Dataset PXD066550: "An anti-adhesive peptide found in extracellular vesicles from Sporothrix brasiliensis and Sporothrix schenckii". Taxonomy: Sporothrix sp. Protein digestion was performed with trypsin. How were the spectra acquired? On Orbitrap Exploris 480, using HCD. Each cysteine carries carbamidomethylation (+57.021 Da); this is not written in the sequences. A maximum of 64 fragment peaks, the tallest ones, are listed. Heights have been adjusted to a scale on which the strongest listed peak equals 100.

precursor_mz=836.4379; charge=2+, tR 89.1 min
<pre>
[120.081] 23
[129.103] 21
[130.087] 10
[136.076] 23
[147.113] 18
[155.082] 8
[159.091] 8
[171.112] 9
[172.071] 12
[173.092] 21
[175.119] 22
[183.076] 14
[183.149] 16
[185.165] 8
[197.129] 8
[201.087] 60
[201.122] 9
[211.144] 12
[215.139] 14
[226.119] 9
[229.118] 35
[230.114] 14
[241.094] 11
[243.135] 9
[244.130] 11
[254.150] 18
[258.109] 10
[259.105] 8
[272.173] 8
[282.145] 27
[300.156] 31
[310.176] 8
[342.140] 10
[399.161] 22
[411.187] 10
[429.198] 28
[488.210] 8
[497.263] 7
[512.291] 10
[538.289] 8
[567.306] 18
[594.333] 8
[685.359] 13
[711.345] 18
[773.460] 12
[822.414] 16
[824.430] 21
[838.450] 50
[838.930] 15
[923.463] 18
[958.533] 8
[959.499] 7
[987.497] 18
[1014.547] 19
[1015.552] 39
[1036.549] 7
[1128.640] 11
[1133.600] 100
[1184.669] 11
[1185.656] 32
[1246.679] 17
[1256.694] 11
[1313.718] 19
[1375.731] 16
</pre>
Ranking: {"(carb)-GASTGAGLGNAFLSHIR": 0.35, "something unlisted": 0.65}
Precursor neutral mass: 1670.861 Da
Peak annotations: 120.081 F immonium, 399.161 b5-H2O, 175.119 y1, 1014.547 y9, 172.071 b2, 1184.669 y11, 241.094 b3-H2O, 342.140 b4-H2O, 512.291 y4, 259.105 b3, 488.210 b6